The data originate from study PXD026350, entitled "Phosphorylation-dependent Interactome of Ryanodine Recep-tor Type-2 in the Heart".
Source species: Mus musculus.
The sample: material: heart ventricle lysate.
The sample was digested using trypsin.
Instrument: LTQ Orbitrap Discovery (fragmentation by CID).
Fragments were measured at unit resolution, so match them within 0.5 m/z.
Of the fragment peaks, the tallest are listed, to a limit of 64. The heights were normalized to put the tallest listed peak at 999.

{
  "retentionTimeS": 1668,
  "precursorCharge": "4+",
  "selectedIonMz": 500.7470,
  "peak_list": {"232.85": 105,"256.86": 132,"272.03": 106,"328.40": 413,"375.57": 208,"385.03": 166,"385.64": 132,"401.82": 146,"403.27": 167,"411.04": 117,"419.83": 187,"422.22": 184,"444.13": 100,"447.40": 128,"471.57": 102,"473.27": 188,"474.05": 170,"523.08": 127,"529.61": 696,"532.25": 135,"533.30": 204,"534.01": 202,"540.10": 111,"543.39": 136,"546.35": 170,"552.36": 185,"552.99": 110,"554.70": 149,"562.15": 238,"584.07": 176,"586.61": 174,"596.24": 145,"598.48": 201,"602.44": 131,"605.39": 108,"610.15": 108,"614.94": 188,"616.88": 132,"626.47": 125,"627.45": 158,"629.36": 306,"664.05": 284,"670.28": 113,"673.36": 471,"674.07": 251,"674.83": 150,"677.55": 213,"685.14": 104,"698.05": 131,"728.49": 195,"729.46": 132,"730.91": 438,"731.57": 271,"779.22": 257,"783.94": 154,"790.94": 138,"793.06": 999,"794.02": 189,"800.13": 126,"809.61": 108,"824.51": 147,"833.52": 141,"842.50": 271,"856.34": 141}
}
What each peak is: y(11)^2 (616.88), y(12)^2 (673.36), y(13)^2 (730.91), b(3) (403.27), b(4) (540.10), b(5)^2 (328.40), b(11)^2 (664.05), b(12)^2 (728.49), b(13)^2 (793.06), b(14)^2 (842.50)
Match: [Carbamidomethyl]-HAHHDLGRESEEEVAVK
Confidence in the match: tentative
Lower-ranked matches: HAH[Carbamidomethyl]HDLGRESEEEVAVK, speculative; H[Carbamidomethyl]AHHDLGRESEEEVAVK, speculative; HAHH[Carbamidomethyl]DLGRESEEEVAVK, speculative
Source protein: Histidine rich calcium binding protein (Hrc, G5E8J6) | Species: Mus musculus | Precursor neutral mass: 1998.959 Da